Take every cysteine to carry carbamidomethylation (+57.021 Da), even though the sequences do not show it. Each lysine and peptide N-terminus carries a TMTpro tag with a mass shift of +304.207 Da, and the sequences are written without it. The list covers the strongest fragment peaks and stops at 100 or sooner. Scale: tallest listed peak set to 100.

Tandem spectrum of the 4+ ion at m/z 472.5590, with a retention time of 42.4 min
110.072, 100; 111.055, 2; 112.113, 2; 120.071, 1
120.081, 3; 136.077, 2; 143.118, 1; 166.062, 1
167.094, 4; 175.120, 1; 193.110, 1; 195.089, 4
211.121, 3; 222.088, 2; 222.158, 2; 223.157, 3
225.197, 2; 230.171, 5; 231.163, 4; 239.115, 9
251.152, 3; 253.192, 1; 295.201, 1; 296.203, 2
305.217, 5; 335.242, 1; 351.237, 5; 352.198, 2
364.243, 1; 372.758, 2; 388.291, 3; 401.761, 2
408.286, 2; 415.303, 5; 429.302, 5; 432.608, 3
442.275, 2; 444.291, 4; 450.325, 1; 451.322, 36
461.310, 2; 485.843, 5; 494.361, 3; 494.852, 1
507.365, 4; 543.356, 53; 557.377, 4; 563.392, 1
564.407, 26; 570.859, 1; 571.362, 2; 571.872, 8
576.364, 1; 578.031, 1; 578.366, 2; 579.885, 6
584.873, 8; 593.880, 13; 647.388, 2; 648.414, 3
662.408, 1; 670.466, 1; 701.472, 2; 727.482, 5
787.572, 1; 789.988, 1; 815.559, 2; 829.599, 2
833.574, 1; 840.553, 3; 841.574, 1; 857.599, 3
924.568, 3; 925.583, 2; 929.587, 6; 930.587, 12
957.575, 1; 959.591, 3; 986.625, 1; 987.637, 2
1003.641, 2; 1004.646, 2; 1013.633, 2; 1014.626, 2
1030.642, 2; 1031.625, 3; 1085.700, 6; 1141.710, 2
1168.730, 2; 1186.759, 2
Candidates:
- RILGLLDTHLK, probability 0.99
Formula: C74[13C]14H153N19[15N]4O21
Monoisotopic mass: 1886.1962 Da
Mass error: +5.6 ppm
Share of listed intensity explained: 69%
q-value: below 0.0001
From protein: Elongation factor 1-gamma (Eef1g, Q9D8N0)
Location: 137-147
Organism: Mus musculus
Observed mass: 1886.207 Da
Labelled peaks: 451.32 is y1 | 564.41 is y2 | 701.47 is y3 | 351.24 is y3++ | 401.76 is y4++ | 231.16 is b1++ | 372.76 is b4++ | 857.60 is b5 | 429.30 is b5++ | 485.84 is b6++ | 1085.70 is b7 | 543.36 is b7++ | 1186.76 is b8 | 593.88 is b8++ | 662.41 is b9++ | 648.41 is y9-H2O++ | 557.38 is b2-NH3 | 670.47 is b3-NH3 | 335.24 is b3-H2O++ | 727.48 is b4-NH3 | 364.24 is b4-NH3++ | 584.87 is b8-H2O++ | 829.60 is a5 | 211.12 is int. TH-CO | 223.16 is int. HL-CO | 239.12 is int. TH | 251.15 is int. HL | 352.20 is int. THL | 110.07 is immonium H | 305.22 is intact tag

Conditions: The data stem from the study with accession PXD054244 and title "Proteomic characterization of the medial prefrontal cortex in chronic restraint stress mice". Species sampled: Mus musculus. Experimental condition: material: medial prefrontal cortex. Peptides were generated by digestion with trypsin. Spectrometer: Orbitrap Fusion Lumos.